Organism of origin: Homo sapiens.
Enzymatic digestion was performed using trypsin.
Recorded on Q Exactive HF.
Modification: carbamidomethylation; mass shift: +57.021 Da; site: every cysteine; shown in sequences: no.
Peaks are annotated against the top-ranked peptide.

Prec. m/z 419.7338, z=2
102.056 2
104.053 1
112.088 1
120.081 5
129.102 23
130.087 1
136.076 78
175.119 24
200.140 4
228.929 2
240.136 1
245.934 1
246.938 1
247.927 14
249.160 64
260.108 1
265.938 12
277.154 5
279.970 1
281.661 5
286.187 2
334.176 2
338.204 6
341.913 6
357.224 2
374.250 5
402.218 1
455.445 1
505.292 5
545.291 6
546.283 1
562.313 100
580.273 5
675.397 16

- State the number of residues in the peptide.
  Length: 7 residues.

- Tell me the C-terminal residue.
  The residue is arginine (R).

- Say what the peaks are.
  562.313 [y5], 136.076 [imm. Y], 249.160 [a2], 175.119 [y1], 675.397 [y6], 545.291 [y5-17], 338.204 [y6^2], 374.250 [y3], 281.661 [y5^2], 505.292 [y4], 277.154 [b2], 200.140 [int. AK], 357.224 [y3-17], 334.176 [b3], 286.187 [y2-17], 104.053 [imm. M], 260.108 [int. GMA], 112.088 [imm. R-17]

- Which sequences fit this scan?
  - YIGMAKR (0.99)

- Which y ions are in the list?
  y1, y3, y4, y5 and y6.

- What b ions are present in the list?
  b2 and b3.

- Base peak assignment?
  It is y5 at m/z 562.313: the last 5 residues (GMAKR), charge 1+.

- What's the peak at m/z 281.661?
  Assignment for m/z 281.661: y5^2, i.e. the last 5 residues (GMAKR), charge 2+.